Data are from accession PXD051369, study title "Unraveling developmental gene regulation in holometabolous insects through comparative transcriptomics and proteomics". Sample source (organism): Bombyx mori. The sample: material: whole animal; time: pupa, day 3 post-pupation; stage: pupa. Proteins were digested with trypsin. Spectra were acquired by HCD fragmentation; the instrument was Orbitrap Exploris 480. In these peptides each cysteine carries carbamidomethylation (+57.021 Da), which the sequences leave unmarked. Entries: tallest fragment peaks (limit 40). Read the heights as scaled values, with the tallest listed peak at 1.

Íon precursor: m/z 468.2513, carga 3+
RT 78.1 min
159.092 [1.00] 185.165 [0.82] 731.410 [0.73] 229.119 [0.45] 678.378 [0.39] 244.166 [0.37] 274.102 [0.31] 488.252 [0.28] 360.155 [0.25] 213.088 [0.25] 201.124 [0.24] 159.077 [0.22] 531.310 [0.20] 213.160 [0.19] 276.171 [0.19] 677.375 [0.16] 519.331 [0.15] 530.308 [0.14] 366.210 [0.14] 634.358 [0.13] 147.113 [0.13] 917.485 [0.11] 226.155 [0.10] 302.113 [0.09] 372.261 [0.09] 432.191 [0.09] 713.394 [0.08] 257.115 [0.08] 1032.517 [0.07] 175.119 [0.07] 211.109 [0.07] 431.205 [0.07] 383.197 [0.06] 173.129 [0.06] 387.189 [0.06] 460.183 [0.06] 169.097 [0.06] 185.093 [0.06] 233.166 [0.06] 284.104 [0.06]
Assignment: VLSADWPDFKPK (prob. 99%)
Modifications: none
Molecular formula: C67H99N15O18
Monoisotopic mass: 1401.7293 Da
Explained intensity: 76%
Source protein: glutathione transferase (692631, Q7Z1E3)
Taxon: Bombyx mori
Observed mass: 1401.732 Da
Residues whose order the peaks leave open: V1-L2, S3-A4
Labelled peaks: 147.11 y_1; 159.08 int. SA; 159.09 Imm-W; 173.13 int. LS-CO; 185.09 int. PD-CO; 185.17 a_2; 201.12 int. LS; 213.09 int. PD; 213.16 b_2; 226.16 y_2-H2O; 244.17 y_2; 274.10 int. SAD; 276.17 int. FK; 302.11 int. DW; 360.16 int. PDF; 366.21 y_6 2+; 372.26 y_3; 387.19 int. LSAD; 460.18 int. SADW; 488.25 int. PDFK; 519.33 y_4; 634.36 y_5; 713.39 y_6-H2O; 731.41 y_6; 917.49 y_7; 1032.52 y_8